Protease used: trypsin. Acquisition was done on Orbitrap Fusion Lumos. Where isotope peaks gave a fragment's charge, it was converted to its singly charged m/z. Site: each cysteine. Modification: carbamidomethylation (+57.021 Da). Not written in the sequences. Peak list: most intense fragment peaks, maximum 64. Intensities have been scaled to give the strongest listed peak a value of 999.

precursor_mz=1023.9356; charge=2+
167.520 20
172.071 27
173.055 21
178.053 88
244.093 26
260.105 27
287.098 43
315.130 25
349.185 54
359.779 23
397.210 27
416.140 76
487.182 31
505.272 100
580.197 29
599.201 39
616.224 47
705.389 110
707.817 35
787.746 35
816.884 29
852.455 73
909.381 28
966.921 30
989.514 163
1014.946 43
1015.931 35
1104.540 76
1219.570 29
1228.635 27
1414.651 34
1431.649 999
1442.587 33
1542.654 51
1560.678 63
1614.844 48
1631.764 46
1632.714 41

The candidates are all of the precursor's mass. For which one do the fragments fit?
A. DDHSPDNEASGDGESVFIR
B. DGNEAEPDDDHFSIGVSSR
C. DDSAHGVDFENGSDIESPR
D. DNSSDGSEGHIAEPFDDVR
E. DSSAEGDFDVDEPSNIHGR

B. Matched b and y ions: 0 for A, 14 for B, 0 for C, 0 for D and 0 for E.

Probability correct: 99%
Identified fragments: 172.07 int. GN, 173.06 b2, 244.09 int. NE, 287.10 b3, 315.13 int. NEA, 349.19 y3, 416.14 b4, 487.18 b5, 505.27 y5, 580.20 int. PDDDH, 616.22 b6, 705.39 y7, 707.82 y13-NH3++, 852.46 y8, 989.51 y9, 1104.54 y10, 1219.57 y11, 1431.65 y13, 1560.68 y14